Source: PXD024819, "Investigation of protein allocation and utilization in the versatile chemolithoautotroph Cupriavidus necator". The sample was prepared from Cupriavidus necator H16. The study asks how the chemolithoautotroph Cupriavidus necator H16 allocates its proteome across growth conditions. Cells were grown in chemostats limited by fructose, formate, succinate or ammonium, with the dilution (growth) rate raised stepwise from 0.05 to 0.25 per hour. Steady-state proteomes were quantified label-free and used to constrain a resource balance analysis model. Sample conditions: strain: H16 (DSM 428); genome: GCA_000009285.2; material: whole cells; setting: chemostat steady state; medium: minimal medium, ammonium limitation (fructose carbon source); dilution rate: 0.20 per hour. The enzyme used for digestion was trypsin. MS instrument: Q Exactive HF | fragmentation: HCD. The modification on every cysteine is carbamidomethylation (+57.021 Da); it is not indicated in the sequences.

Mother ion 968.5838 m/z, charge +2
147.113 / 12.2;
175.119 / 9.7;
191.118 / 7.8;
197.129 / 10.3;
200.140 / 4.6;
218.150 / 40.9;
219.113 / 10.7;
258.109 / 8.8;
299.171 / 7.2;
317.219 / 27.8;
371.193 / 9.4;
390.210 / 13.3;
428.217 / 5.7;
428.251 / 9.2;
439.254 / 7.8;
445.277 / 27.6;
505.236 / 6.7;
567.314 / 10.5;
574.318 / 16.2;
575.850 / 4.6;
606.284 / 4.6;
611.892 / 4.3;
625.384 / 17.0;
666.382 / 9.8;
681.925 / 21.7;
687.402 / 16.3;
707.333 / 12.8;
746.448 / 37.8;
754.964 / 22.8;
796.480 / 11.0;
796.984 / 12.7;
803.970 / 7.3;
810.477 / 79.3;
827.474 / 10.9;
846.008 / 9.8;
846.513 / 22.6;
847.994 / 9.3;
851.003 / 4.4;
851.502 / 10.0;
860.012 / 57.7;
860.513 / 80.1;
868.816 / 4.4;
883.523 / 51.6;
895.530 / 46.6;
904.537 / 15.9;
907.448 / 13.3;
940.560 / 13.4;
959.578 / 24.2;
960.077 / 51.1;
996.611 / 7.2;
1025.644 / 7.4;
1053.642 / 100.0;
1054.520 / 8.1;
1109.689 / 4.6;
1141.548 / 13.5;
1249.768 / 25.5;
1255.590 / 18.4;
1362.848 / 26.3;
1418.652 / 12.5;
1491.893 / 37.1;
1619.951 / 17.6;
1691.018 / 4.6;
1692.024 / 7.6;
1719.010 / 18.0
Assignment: KISNIRDLLPVLEQVAK, confident, 99%
Mods: none; Elemental formula: C87H154N24O25; Share of listed intensity explained: 82%; Protein match: Chaperonin GroEL (groEL, Q0KDR7); Position in protein: 226-242; Order taken from the database: S3-D7
Fragment ions: 147.113 is y(1); 218.150 is y(2); 317.219 is y(3); 445.277 is y(4); 574.318 is y(5); 687.402 is y(6); 883.523 is y(8); 996.611 is y(9); 1109.689 is y(10); 847.994 is y(15)^2; 904.537 is y(16)^2; 827.474 is b(7); 940.560 is b(8); 1053.642 is b(9); 575.850 is b(10)^2; 1249.768 is b(11); 625.384 is b(11)^2; 1362.848 is b(12); 681.925 is b(12)^2; 1491.893 is b(13); 746.448 is b(13)^2; 1619.951 is b(14); 810.477 is b(14)^2; 1719.010 is b(15); 860.012 is b(15)^2; 895.530 is b(16)^2; 200.140 is y(2)-H2O; 428.251 is y(4)-NH3; 851.003 is b(15)-H2O^2; 851.502 is b(15)-NH3^2; 1025.644 is a(9); 1691.018 is a(15); 959.578 is parent-H2O^2; 960.077 is parent-NH3^2; 197.129 is int PV; 258.109 is int EQ; 299.171 is int QVA; 371.193 is int LEQ; 428.217 is int EQVA; 439.254 is int DLLP; 567.314 is int PVLEQ; 666.382 is int PVLEQV; 860.513 is b(15)^2+i; 1692.024 is a(15)+i